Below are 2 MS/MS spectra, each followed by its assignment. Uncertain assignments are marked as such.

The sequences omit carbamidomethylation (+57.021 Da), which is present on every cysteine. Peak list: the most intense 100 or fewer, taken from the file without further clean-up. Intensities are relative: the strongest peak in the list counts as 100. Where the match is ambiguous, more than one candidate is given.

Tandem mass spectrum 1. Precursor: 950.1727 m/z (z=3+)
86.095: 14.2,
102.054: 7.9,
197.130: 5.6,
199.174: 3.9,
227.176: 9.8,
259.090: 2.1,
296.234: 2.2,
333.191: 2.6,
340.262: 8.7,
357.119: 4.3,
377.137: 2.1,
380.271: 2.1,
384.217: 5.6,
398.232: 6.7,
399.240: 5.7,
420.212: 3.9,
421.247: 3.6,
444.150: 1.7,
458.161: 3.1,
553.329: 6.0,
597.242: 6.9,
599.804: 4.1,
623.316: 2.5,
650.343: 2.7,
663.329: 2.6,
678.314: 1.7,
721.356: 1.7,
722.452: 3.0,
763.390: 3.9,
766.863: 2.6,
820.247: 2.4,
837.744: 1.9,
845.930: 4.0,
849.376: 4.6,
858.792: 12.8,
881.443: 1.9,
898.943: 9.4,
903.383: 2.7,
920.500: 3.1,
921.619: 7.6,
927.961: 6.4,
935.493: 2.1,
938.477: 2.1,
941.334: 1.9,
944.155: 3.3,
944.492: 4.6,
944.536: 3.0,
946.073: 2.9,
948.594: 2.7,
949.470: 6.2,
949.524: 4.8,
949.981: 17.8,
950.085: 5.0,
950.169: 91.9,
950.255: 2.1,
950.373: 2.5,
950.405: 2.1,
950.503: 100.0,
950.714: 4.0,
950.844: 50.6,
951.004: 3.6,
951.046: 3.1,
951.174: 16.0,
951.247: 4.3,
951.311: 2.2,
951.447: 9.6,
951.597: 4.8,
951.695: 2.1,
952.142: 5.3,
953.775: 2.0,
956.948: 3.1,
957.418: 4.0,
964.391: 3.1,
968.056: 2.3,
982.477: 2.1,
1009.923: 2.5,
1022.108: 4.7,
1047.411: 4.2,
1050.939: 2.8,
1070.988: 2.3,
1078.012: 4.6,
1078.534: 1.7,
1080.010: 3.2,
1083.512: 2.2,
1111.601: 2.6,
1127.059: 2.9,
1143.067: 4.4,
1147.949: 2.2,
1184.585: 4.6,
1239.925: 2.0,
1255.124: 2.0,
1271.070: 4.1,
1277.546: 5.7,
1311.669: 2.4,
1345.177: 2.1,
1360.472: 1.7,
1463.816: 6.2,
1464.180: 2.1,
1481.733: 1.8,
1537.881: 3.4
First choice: no confident match

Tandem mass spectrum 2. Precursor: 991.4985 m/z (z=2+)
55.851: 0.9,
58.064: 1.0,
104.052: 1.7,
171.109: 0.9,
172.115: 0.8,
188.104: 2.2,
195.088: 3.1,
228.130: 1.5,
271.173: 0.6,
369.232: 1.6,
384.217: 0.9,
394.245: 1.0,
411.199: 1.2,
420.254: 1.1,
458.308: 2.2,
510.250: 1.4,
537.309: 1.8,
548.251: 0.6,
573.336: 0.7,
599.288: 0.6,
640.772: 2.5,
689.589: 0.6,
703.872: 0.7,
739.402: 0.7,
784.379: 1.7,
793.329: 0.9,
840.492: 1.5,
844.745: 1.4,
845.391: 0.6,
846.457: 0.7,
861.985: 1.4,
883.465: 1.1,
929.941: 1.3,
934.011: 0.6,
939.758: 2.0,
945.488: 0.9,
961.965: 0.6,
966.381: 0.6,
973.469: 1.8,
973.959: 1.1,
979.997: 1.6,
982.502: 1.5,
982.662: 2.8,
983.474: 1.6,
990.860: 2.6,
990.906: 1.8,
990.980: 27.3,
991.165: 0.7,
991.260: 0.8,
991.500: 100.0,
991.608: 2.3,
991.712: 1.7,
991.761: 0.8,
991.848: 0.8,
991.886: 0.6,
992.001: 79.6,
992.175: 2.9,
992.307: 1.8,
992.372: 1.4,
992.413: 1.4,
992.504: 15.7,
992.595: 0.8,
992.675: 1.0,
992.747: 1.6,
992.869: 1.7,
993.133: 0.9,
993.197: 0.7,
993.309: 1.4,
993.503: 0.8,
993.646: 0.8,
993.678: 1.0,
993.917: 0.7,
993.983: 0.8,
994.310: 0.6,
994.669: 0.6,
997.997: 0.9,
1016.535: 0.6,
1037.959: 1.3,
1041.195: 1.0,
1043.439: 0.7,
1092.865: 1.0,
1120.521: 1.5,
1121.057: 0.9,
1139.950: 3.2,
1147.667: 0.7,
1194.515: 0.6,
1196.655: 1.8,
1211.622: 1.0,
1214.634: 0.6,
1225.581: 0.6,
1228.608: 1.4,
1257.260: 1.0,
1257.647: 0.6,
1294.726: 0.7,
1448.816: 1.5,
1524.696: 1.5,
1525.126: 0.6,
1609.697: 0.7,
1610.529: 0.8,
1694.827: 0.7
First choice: unidentified

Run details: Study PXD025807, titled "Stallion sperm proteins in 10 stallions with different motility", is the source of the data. The analysed material came from Equus caballus. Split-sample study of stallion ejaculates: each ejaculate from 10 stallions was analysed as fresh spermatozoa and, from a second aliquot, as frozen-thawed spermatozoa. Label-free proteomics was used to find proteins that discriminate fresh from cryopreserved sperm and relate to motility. Sample conditions: material: spermatozoa; method: reversed-phase UHPLC, positive ESI, Q-TOF, auto MS/MS, label-free. The protease here was trypsin. Note that fragmentation was by CID.